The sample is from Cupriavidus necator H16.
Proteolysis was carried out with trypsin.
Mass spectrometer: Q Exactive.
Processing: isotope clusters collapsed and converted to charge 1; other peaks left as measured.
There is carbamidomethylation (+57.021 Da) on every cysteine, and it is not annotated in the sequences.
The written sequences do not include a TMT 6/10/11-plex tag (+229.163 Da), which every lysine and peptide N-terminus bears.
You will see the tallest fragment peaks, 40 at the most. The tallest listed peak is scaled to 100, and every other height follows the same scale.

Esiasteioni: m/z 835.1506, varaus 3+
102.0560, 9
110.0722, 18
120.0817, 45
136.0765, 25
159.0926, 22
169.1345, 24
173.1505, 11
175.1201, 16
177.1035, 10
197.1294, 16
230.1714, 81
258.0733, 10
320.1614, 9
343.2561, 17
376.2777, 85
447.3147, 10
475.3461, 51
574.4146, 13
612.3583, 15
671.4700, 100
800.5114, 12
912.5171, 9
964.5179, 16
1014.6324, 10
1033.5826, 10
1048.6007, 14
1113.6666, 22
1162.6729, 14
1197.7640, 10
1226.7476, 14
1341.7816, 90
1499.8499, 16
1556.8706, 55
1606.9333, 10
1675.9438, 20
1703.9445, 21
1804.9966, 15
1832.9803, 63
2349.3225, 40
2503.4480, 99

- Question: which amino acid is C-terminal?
  It is lysine (K).

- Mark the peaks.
  376.28 -> y1; 475.35 -> y2; 574.41 -> y3; 671.47 -> y4; 800.51 -> y5; 1162.67 -> y9; 343.26 -> b1; 1113.67 -> b8; 1226.75 -> b9; 1341.78 -> b10; 1499.85 -> b12; 1556.87 -> b13; 1703.94 -> b14; 1832.98 -> b15; 912.52 -> b6-17; 1675.94 -> a14; 1805.00 -> a15; 2503.45 -> parent; 169.13 -> internal-PV-28; 197.13 -> internal-PV; 102.06 -> Imm-E; 120.08 -> Imm-F; 230.17 -> tag ion

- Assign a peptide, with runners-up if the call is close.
  IGERPFIAIDTGGFEPVVK
Est. probability: 99%
Not ruled out: none in contention

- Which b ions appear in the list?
  b1, b8, b9, b10, b12, b13, b14 and b15.

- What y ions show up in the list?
  y1, y2, y3, y4, y5 and y9.

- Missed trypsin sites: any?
  Zero missed sites.